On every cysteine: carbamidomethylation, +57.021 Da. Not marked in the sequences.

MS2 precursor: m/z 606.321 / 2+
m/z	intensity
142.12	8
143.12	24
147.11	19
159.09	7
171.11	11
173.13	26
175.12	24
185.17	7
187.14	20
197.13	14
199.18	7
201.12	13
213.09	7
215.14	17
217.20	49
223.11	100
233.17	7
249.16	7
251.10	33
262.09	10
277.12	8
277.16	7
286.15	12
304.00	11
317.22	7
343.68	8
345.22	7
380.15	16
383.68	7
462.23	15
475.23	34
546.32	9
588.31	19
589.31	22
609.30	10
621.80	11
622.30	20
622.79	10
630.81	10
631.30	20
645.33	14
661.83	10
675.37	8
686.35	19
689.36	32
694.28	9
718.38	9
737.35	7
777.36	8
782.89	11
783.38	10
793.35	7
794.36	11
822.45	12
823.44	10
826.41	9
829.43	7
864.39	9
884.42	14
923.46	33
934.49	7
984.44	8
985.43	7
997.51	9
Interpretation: ITLFQSLM(ox)DK
Match confidence: 90%
Chemical formula: C54H90N12O17S; Backbone bonds with an ion: 5 of 9; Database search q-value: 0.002; Order not fixed by the main ion series: I1-T2, S6-D9
Peaks accounted for:
147.11  y(1)+
187.14  a(2)+
197.13  b(2)-H2O+
215.14  b(2)+
609.30  y(5)+
737.35  y(6)+
884.42  y(7)+
997.51  y(8)+
Another precursor seems to contribute: DSGRDYVAQFEASALGK (3+, m/z 605.30): y(3)+ 317.22, y(6)+ 546.32, y(7)+ 675.37, b(6)+ 694.28, b(7)+ 793.35

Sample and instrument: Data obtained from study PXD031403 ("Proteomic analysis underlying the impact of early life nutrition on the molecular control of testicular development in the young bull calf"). This one is from Bos taurus. The proteins had been digested by trypsin. Instrument and fragmentation method: Q Exactive, HCD.